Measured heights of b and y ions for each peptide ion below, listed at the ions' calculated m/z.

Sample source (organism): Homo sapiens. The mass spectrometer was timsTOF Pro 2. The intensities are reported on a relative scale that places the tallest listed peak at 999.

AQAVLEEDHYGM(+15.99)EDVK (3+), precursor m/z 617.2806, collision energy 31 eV
```
246.181|284 <y2>
271.140|306 <b3>
370.208|128 <b4>
555.232|328 <y9++>
578.767|303 <b10++>
619.753|211 <y10++>
684.275|295 <y11++>
694.308|208 <y6>
740.817|561 <y12++>
790.351|361 <y13++>
825.869|999 <y14++>
857.371|387 <y7>
994.430|40 <y8>
1109.457|160 <y9>
1238.499|91 <y10>
1367.542|153 <y11>
```

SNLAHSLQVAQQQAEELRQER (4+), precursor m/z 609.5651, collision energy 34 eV
```
202.082|276 <b2>
386.203|262 <b4>
475.756|321 <b9++>
515.767|402 <y8++>
523.262|402 <b5>
579.797|999 <y9++>
610.294|235 <b6>
643.826|475 <y10++>
707.855|353 <y11++>
723.378|172 <b7>
743.374|434 <y12++>
792.908|289 <y13++>
851.437|312 <b8>
913.479|217 <y15++>
950.505|99 <b9>
956.995|285 <y16++>
959.490|258 <y7>
1021.543|230 <b10>
1030.528|267 <y8>
1286.645|99 <y10>
```

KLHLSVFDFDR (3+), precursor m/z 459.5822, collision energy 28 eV
```
437.214|999 <y3>
552.241|989 <y4>
579.361|682 <b5>
678.430|524 <b6>
699.310|544 <y5>
885.410|495 <y7>
```

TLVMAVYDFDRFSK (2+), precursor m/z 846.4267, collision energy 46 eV
```
516.285|487 <b5>
537.314|617 <y4>
615.353|382 <b6>
799.410|999 <y6>
893.444|565 <b8>
914.437|712 <y7>
1077.500|608 <y8>
1176.568|278 <y9>
1247.605|747 <y10>
1378.646|834 <y11>
1477.714|182 <y12>
```

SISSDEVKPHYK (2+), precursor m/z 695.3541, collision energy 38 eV
```
544.288|999 <y4>
672.383|590 <y5>
771.451|772 <y6>
900.494|590 <y7>
1080.532|636 <b10>
1102.553|363 <y9>
1189.585|363 <y10>
```

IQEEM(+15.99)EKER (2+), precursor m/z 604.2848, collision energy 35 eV
```
242.150|490 <b2>
432.257|888 <y3>
500.235|444 <b4>
561.299|240 <y4>
708.334|601 <y5>
837.377|555 <y6>
966.420|999 <y7>
1094.478|287 <y8>
```

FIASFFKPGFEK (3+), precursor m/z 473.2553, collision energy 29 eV
```
261.160|214 <b2>
289.153|242 <y5++>
577.298|221 <y5>
579.303|999 <y10++>
635.845|605 <y11++>
636.327|332 <b11++>
```

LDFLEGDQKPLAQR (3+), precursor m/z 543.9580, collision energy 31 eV
```
229.118|77 <b2>
487.299|627 <y4>
489.271|279 <b4>
506.780|70 <y9++>
571.302|906 <y10++>
572.288|651 <b10++>
584.352|999 <y5>
618.313|178 <b5>
627.844|899 <y11++>
675.335|302 <b6>
701.378|751 <y12++>
712.446|829 <y6>
758.891|449 <y13++>
840.505|93 <y7>
918.420|194 <b8>
1012.553|457 <y9>
1141.596|859 <y10>
1254.680|434 <y11>
```

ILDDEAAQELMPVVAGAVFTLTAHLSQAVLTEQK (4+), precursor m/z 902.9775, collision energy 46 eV
```
404.214|495 <y3>
505.262|747 <y4>
657.309|621 <b6>
713.388|446 <y13++>
717.414|572 <y6>
728.346|514 <b7>
856.405|524 <b8>
893.989|689 <y16++>
943.523|999 <y17++>
979.041|582 <y18++>
985.447|766 <b9>
1003.542|534 <y9>
1007.552|437 <y19++>
1043.071|708 <y20++>
1092.605|485 <y21++>
1098.531|601 <b10>
1116.626|398 <y10>
1190.665|669 <y23++>
1229.572|252 <b11>
1253.685|427 <y11>
1425.770|446 <y13>
```

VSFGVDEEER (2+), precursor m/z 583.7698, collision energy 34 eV
```
391.198|523 <b4>
605.293|476 <b6>
677.274|460 <y5>
776.342|999 <y6>
833.364|562 <y7>
863.378|578 <b8>
980.432|679 <y8>
1067.464|390 <y9>
```

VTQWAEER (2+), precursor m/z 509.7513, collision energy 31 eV
```
304.162|669 <y2>
329.182|571 <b3>
433.204|589 <y3>
504.241|740 <y4>
515.261|731 <b4>
690.321|999 <y5>
818.379|901 <y6>
919.427|812 <y7>
```